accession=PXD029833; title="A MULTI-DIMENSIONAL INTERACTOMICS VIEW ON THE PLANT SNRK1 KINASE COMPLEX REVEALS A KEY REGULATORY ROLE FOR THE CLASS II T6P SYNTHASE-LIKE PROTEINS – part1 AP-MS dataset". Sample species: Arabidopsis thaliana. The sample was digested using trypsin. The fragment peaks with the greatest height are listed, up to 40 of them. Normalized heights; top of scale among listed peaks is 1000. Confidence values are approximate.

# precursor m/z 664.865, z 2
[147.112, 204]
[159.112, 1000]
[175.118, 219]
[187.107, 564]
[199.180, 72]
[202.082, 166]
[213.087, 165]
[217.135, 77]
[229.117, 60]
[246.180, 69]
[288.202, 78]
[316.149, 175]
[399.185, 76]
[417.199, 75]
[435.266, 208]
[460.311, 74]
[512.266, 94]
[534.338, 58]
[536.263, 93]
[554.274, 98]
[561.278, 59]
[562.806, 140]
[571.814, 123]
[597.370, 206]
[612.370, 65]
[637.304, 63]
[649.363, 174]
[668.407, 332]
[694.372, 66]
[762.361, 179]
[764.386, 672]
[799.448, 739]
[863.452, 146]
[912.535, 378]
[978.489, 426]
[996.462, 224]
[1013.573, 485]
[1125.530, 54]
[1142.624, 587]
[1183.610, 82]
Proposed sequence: SVETLMAHTIVK
Est. probability: 0.99
Modifications: none
Monoisotopic mass: 1327.7170 Da
Intensity explained: 61%
Bond coverage: 9 of 11
Measured neutral mass: 1327.715 Da
Peak annotations: 147.112 -> y1 | 246.180 -> y2 | 460.311 -> y4 | 597.370 -> y5 | 668.407 -> y6 | 799.448 -> y7 | 912.535 -> y8 | 1013.573 -> y9 | 1142.624 -> y10 | 571.814 -> y10²⁺ | 187.107 -> b2 | 316.149 -> b3 | 417.199 -> b4 | 562.806 -> y10-H2O²⁺ | 399.185 -> b4-H2O | 512.266 -> b5-H2O | 159.112 -> a2 | 229.117 -> VE internal